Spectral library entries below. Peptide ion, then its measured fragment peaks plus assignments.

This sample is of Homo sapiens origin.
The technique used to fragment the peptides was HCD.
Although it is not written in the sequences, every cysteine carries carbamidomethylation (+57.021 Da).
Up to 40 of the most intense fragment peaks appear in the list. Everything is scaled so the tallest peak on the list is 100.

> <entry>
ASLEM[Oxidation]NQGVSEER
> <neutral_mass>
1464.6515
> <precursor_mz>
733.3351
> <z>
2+
mass/charge;int;Annotation
129.103;7;
134.867;4;
145.324;4;
147.113;5;
154.030;5;
173.128;6;
175.119;30;y1
198.030;8;
228.582;6;
248.411;7;
254.149;34;b3-H2O
304.162;30;y2
305.991;7;
372.160;7;
373.206;8;
378.209;8;
433.208;15;y3
446.689;8;
459.808;8;
487.198;7;
497.667;8;
520.238;95;y4
533.219;8;
619.307;14;y5
676.328;100;y6
787.352;9;y7-NH3
804.388;35;y7
895.181;10;
918.432;54;y8
935.458;45;
997.025;9;
1001.458;16;
1065.465;35;y9
1130.507;12;y10-CH4SO
1194.499;27;y10
1227.511;10;
ID confidence: 99%

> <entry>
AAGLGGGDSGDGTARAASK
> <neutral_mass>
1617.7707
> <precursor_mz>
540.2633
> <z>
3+
mass/charge;int;Annotation
115.086;16;a2
129.101;5;y1-H2O
130.086;3;y1-NH3
143.082;17;b2
143.118;18;int(GL-CO)
147.112;8;y1
171.112;5;int(GL)
172.071;4;int(GGG)
200.103;25;b3
234.144;5;y2
285.194;11;a4
287.098;3;int(GGGD)
313.188;3;b4
486.243;15;
510.756;8;y11^2
519.919;3;
534.272;6;
546.189;3;
564.999;2;
568.278;6;y12^2
577.633;6;
596.779;8;y13^2
597.298;3;
606.975;4;
625.290;20;y14^2
644.797;7;y15-H2O^2
653.802;100;y15^2
710.343;10;y16^2
710.862;4;
729.855;3;y17-H2O^2
731.376;3;
738.854;20;y17^2
761.441;6;
774.388;5;
774.889;5;
909.480;3;
933.483;7;y10
1020.535;4;
1073.486;3;
1160.507;3;
ID confidence: 99%